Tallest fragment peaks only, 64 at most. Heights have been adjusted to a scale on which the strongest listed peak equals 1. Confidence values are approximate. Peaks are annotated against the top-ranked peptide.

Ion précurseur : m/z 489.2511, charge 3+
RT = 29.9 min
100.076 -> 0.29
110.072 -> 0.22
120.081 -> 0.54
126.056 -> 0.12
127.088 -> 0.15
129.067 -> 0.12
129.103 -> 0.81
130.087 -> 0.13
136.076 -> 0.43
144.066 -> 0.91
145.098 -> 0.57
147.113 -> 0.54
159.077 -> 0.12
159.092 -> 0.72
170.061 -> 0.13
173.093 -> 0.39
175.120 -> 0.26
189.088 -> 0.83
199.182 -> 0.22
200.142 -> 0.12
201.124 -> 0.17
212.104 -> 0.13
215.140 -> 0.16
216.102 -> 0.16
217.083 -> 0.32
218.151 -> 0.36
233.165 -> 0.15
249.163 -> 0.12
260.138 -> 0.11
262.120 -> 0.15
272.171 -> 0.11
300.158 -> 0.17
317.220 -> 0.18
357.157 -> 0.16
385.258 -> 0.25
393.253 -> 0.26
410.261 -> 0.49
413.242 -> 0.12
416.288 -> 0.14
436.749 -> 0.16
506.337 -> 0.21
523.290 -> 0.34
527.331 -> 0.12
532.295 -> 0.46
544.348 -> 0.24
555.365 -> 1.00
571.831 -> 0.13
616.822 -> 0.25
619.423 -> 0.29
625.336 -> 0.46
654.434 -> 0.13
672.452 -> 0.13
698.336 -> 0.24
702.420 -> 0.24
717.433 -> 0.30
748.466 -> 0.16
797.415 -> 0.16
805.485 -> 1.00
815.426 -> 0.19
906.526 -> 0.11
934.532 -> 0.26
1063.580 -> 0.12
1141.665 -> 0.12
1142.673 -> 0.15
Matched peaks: 147.113 [y(1) +K], 218.151 [y(2) +A], 317.220 [y(3) +V], 416.288 [y(4) +V], 544.348 [y(5) +Q], 410.261 [y(7)^2 +FK], 934.532 [y(8) +D], 1063.580 [y(9) +E], 532.295 [y(9)^2], 625.336 [y(10)^2 +W], 217.083 [b(2) +DT], 129.103 [y(1)-H2O], 130.087 [y(1)-NH3], 200.142 [y(2)-H2O], 201.124 [y(2)-NH3], 523.290 [y(9)-H2O^2], 616.822 [y(10)-NH3^2], 189.088 [a(2)], 120.081 [imm. F], 159.092 [imm. W]
Assignment: DTWEDFKQVVAK 0.99
Formula: C67H100N16O21 | Backbone bonds with an ion: 9 of 11 | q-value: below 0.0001 | Residues whose order the peaks leave open: D1-T2, F6-K7

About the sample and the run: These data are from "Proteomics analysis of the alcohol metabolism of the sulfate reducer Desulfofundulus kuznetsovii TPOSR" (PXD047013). Biological source: Desulfofundulus sp. TPOSR. Sample conditions: strain: TPOSR (DSM 110707); genome: GCF_011393055.1; material: cells; treatment: lactate (20 mM) as electron donor; time: mid-exponential phase. The digest was prepared with trypsin. For these measurements the instrument was Orbitrap Exploris 480 and fragmentation was done by HCD.